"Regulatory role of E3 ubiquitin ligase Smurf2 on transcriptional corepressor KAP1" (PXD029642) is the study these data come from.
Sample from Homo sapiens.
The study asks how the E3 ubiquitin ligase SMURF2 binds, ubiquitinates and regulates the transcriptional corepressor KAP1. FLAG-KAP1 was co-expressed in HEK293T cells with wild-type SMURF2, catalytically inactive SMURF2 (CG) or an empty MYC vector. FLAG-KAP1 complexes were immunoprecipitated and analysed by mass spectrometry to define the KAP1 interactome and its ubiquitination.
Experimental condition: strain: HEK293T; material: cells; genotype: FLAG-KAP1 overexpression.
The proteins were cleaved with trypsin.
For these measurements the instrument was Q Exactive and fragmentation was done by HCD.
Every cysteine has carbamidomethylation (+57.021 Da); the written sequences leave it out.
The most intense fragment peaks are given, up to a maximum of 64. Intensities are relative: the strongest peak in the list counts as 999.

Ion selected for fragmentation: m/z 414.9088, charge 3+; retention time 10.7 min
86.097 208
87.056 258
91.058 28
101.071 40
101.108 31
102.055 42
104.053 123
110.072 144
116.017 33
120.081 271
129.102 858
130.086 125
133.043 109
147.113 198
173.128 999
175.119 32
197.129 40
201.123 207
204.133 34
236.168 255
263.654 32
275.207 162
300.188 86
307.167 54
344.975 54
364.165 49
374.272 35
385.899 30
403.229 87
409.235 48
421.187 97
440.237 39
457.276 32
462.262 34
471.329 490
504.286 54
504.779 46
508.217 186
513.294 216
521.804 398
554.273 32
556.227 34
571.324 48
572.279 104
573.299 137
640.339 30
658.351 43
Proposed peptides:
* SIKQNSNPVKK: secure
Modifications: none
Elemental formula: C53H95N17O17
Monoisotopic mass: 1241.7092 Da
Precursor error: -3.7 ppm
Intensity explained: 71%
Bond coverage: 9 of 10
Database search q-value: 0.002
Taxon: Homo sapiens
Observed mass: 1241.705 Da
Stretches of unproven order: K3-Q4
Fragment matches: 86.097 = L/I immonium, 87.056 = N immonium, 101.071 = Q immonium, 101.108 = K immonium, 129.102 = y1-18, 130.086 = y1-17, 147.113 = y1, 173.128 = a2, 197.129 = int. PV, 201.123 = b2, 236.168 = y4^2+, 275.207 = y2, 374.272 = y3, 385.899 = y10^3+, 409.235 = precursor-17^3+, 457.276 = b4, 471.329 = y4, 513.294 = y9-17^2+, 521.804 = y9^2+, 571.324 = b5, 640.339 = b6-18, 658.351 = b6